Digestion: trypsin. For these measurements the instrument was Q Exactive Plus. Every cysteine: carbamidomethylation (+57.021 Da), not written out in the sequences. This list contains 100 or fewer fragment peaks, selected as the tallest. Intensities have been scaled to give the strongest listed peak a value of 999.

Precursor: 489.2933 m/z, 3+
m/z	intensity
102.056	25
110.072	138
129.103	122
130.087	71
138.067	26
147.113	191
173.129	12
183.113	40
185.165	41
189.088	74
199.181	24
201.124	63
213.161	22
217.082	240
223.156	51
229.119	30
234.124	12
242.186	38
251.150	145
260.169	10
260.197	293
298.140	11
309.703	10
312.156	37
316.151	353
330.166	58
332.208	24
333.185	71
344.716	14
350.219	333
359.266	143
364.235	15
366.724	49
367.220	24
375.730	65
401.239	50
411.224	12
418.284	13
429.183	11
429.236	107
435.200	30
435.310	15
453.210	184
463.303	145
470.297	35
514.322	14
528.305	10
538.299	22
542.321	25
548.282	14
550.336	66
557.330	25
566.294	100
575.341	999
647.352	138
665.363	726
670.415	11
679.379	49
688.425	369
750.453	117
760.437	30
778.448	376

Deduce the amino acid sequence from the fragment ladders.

With m/z 489.2933 and charge 3+, the precursor has a neutral mass of 1464.858 Da.

Start at 19.018 (water plus a proton) and follow the y series from the C-terminus:
y1 147.113: +128.095 = K
y2 260.197: +113.084 = L/I
y3 359.266: +99.069 = V
y5 575.341: +216.075 = a gap that may be D + T, or E + S (this step gives no order)
y6 688.425: +113.084 = L/I
Delta mass, final y ion to intact peptide (MH+): 777.44 = unidentified residues

Stepping through the b ions from the N-terminus, beginning from a proton (1.007):
b2 213.161: +212.154 = a gap that may be L/I + V (this step gives no order)
b3 350.219: +137.058 = H
b4 463.303: +113.084 = L/I
b5 550.336: +87.033 = S
b6 665.363: +115.027 = D
b7 778.448: +113.085 = L/I

The steps fix <gap 212.154>HLSDLL<gap 216.075>VLK, where a mass stands for residues that they leave open. Read L as L or I.

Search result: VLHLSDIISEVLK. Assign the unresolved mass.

Gap 212.154 -> VL (212.152)
Gap 216.075 -> SE (216.075)
The whole peptide comes to 1464.855 Da, against 1464.858 measured.

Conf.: secure
Explained peaks:
102.056	immonium E
110.072	immonium H
129.103	y1-18
130.087	y1-17
147.113	y1
173.129	internal-LS-28
183.113	internal-LS-18
185.165	a2
189.088	internal-SE-28
201.124	internal-LS
213.161	b2
217.082	internal-SE
223.156	internal-LH-28
229.119	internal-DI
242.186	y2-18
251.150	internal-LH
260.197	y2
298.140	internal-LSD-18
312.156	internal-ISE-18
316.151	internal-LSD
330.166	internal-ISE
332.208	b3-18
333.185	b6^2+
344.716	y6^2+
350.219	b3
359.266	y3
364.235	internal-LHL
429.236	internal-LSDI
435.310	a4
453.210	internal-HLSD
463.303	b4
470.297	y4-18
550.336	b5
557.330	y5-18
575.341	y5
647.352	b6-18
665.363	b6
670.415	y6-18
688.425	y6
750.453	a7
760.437	b7-18
778.448	b7